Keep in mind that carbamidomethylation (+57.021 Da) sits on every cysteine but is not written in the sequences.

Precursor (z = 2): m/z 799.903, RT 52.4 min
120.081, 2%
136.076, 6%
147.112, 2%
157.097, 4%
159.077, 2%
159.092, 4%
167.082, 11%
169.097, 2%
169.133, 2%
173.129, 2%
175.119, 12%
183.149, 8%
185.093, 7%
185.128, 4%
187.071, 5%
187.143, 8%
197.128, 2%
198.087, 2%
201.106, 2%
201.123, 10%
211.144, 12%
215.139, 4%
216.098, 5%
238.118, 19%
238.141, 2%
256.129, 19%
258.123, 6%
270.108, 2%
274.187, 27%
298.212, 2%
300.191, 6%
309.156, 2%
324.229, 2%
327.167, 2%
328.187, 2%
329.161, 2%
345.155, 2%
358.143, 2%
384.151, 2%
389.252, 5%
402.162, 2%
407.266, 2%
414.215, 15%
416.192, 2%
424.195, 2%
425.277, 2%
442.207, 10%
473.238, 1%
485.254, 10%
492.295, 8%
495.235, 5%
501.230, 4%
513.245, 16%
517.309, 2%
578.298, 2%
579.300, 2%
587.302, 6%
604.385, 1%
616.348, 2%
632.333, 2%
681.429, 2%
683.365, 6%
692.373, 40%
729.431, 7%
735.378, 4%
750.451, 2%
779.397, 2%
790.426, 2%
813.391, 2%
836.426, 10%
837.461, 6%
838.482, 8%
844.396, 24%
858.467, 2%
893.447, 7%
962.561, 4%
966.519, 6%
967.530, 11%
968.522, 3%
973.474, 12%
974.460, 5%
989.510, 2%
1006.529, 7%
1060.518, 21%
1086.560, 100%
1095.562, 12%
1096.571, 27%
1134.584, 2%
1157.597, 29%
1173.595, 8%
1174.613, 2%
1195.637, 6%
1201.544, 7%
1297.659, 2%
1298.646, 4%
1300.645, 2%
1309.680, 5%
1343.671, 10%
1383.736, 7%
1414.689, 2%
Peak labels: y1 +R 175.119; y2 +V 274.187; y5 +QVD 616.348; y6 +L 729.431; y7 +E 858.467; y8 +M 989.510; y9 +P 1086.560; y10 +A 1157.597; y10²⁺ 579.300; y11 +W 1343.671; b2 +PS 185.093; b3 +A 256.129; b4 +W 442.207; b5 +A 513.245; b2-H2O 167.082; b3-H2O 238.118; b4-H2O 424.195; b5-H2O 495.235; a2 157.097; a4 414.215; internal-AWA 329.161; internal-SAW 345.155; internal-PME 358.143; internal-SAWA 416.192; immonium W 159.092
Peptide call: PSAWAPMELQVDVR
Probability correct: 99%
Cleavages seen: 10 of 13
Residues whose order the peaks leave open: P1-S2, Q10-D12
Probable co-eluting peptide: TLPLLSHTQDFLGR [z=2] - b2 215.139; b4 425.277; y4 492.295; y6 735.378; y7 836.426; y9 1060.518; y10 1173.595; y12 1383.736

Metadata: The biological source of the sample is Homo sapiens. Fragmentation type: HCD.